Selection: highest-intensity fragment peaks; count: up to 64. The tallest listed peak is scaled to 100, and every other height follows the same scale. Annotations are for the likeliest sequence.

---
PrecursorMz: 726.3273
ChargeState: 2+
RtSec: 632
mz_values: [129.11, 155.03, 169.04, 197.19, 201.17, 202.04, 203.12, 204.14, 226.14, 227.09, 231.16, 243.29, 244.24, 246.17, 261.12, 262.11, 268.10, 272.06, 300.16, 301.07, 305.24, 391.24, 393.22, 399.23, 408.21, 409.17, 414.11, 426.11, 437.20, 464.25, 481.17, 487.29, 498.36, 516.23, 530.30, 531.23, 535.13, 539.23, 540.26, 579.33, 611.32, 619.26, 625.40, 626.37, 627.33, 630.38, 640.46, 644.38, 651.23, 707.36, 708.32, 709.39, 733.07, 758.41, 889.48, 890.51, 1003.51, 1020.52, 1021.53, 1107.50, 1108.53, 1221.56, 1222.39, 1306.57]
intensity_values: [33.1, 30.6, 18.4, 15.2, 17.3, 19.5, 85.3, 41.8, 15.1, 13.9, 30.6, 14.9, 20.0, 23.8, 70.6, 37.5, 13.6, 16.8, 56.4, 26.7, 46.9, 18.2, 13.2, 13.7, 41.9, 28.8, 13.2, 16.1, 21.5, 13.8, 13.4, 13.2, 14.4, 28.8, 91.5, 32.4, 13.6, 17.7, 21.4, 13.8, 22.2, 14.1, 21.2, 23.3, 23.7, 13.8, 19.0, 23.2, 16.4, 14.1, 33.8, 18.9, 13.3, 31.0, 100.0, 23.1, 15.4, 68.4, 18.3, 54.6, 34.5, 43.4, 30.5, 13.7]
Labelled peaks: 129.11 = y1-18 | 203.12 = a2 | 231.16 = b2 | 305.24 = y3 | 530.30 = y5 | 531.23 = y5 13C | 611.32 = y11^2+ | 626.37 = y6-18 | 627.33 = y6-17 | 644.38 = y6 | 758.41 = y7 | 889.48 = y8 | 890.51 = y8 13C | 1003.51 = y9-17 | 1020.52 = y9 | 1021.53 = y9 13C | 1107.50 = y10 | 1108.53 = y10 13C | 1221.56 = y11 | 1222.39 = y11 13C
Assignment: VMNSMMNNPQTGK
P(correct): 99%
Not ruled out: none
Formula: C57H98N18O20S3
Monoisotopic mass: 1450.6367 Da
Precursor mass error: +2.3 ppm
Intensity explained: 47%
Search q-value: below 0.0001
Observed mass: 1450.640 Da

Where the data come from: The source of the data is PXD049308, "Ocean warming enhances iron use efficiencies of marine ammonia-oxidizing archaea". The sample was taken from Nitrosopumilus maritimus SCM1. Recorded for this sample: strain: SCM1; material: whole cells; medium: trace metal clean medium with 1 mM ammonia. The sample was digested using trypsin. Analysis was carried out on Orbitrap Fusion. Fragment m/z values are accurate only to about 0.5.